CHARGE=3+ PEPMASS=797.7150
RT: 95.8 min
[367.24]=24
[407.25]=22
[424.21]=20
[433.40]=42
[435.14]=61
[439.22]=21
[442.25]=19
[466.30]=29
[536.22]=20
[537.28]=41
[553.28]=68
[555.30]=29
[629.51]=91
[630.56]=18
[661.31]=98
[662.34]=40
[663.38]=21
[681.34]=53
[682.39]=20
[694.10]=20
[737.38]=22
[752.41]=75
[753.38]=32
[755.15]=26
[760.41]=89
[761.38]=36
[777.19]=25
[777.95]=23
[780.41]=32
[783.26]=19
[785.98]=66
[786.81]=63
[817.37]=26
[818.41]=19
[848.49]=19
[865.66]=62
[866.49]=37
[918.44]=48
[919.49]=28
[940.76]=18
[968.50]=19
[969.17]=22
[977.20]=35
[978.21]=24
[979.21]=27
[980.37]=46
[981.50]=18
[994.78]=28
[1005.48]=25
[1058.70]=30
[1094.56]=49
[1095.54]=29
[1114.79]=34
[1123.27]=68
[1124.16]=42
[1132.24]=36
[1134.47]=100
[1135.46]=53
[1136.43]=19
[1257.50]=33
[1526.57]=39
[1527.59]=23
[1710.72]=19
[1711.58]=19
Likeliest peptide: RFMPEVGTSEYNDLAKNYEK
Confidence: secure, 99%
Next best: none close
Mods: none; Formula: C105H159N27O35S; Calculated mass: 2390.1213 Da; Matched intensity: 68%; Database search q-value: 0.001; Observed mass: 2390.123 Da; Order taken from the database: R1-M3, P4-E5
Fragment assignments: a3 (407.25), y7++ (433.40), b3 (435.14), y3 (439.22), y4-NH3 (536.22), y4 (553.28), y10++ (629.51), b5 (661.31), b5 M+1 (662.34), y5 (681.34), y5 M+1 (682.39), y11++ (694.10), y12++ (737.38), y6 (752.41), y6 M+1 (753.38), b6 (760.41), b6 M+1 (761.38), b7 (817.37), y7-NH3 (848.49), y7 or y15++ (865.66), b8 (918.44), b8 M+1 (919.49), b17++ (977.20), y17++ (979.21), y8 (980.37), y8 M+1 (981.50), b9 (1005.48), b18++ (1058.70), y9 (1094.56), y9 M+1 (1095.54), b19++ (1123.27), b10 (1134.47), b10 M+1 (1135.46), y10 (1257.50), b13 (1526.57), b13 M+1 (1527.59), b15 (1710.72), b15 M+1 (1711.58)

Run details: The sample material stems from Lathyrus oleraceus. Experimental condition: strain: k-8274 (cv. Vendevil, highly responsive); material: root; treatment: Rhizobium leguminosarum bv. viciae RCAM 1026 + arbuscular mycorrhizal fungi; time: 4 weeks growth; medium: non-sterile soil. Enzyme: trypsin. The measurements used LTQ Orbitrap as the mass spectrometer and CID for fragmentation. Fragments were measured at unit resolution, so match them within 0.5 m/z.